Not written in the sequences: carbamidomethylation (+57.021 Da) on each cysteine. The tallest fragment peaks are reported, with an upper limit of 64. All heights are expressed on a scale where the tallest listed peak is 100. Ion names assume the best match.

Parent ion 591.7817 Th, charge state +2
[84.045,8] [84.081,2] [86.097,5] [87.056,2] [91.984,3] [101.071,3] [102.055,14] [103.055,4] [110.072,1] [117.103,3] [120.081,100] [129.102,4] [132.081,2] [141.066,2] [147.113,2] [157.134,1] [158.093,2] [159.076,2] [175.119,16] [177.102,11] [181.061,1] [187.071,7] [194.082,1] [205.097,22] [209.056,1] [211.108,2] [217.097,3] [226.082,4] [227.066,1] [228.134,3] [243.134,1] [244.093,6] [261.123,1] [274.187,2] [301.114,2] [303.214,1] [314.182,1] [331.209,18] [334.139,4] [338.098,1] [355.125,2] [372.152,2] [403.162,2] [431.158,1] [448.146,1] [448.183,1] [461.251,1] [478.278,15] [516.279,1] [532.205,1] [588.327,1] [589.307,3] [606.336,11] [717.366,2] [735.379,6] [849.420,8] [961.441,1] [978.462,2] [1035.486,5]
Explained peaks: {"175.119": "y1", "274.187": "y2", "331.209": "y3", "478.278": "y4", "606.336": "y5", "735.379": "y6", "849.420": "y7", "978.462": "y8", "1035.486": "y9", "205.097": "b2", "334.139": "b3", "448.183": "b4", "158.093": "y1-NH3", "314.182": "y3-NH3", "461.251": "y4-NH3", "589.307": "y5-NH3", "717.366": "y6-H2O", "961.441": "y8-NH3", "431.158": "b4-NH3", "177.102": "a2", "159.076": "internal GE-CO", "187.071": "internal GE", "226.082": "internal EN-H2O", "244.093": "internal EN", "301.114": "internal GEN", "372.152": "internal NEQ", "84.045": "Imm-E-H2O", "87.056": "Imm-N", "101.071": "Imm-Q", "102.055": "Imm-E", "120.081": "Imm-F"}
Likeliest peptide: FGENEQFGVR
Assignment confidence: high
Chemical formula: C52H75N15O17 | Theoretical neutral mass: 1181.5465 Da | Intensity explained: 83% | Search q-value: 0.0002

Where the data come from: Organism(s): Vibrio anguillarum. The protease used was trypsin. Fragmentation: HCD; instrument: Q Exactive.